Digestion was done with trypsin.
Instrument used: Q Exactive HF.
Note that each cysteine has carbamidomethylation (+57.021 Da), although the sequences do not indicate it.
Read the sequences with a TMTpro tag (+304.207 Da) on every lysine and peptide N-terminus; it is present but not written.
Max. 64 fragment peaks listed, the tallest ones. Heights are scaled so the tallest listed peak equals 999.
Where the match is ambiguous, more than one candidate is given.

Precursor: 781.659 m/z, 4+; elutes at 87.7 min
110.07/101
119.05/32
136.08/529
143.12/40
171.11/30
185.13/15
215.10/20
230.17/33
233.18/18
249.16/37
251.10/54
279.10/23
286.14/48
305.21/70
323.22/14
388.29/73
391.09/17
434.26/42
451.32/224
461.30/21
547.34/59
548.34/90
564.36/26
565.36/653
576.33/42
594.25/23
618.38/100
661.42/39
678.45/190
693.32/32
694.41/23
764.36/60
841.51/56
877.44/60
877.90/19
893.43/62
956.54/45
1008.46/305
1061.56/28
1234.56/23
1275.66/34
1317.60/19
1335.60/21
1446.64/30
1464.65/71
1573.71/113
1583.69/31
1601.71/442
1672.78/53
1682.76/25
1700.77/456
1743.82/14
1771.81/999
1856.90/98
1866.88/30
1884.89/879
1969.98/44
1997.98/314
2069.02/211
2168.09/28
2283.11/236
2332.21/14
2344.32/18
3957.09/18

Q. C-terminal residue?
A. Residue: lysine (K).

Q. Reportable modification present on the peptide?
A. None to report.

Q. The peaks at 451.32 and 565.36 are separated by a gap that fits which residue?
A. Delta = 114.04; match: asparagine (N) (residue mass 114.04).

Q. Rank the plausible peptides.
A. ELACDDPETEHVALIAVDYLNK
Est. probability: 0.99

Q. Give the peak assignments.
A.
110.07	Imm-H
136.08	Imm-Y
143.12	VA-28 internal
171.11	VA internal
185.13	LA internal
215.10	VD internal
251.10	DY-28 internal
279.10	DY internal
286.14	AVD internal
305.21	cleaved tag
391.09	CDD internal
434.26	b1
451.32	y1
547.34	b2
548.34	y2-17
565.36	y2
594.25	PETEH internal
618.38	b3
661.42	y3-17
678.45	y3
693.32	PETEHV internal
841.51	y4
893.43	b5
956.54	y5
1008.46	b6
1234.56	b8
1317.60	b9-18
1335.60	b9
1446.64	b10-18
1464.65	b10
1573.71	a11
1583.69	b11-18
1601.71	b11
1672.78	a12
1682.76	b12-18
1700.77	b12
1743.82	a13
1771.81	b13
1856.90	a14
1866.88	b14-18
1884.89	b14
1969.98	a15
1997.98	b15
2069.02	b16
2168.09	b17
2283.11	b18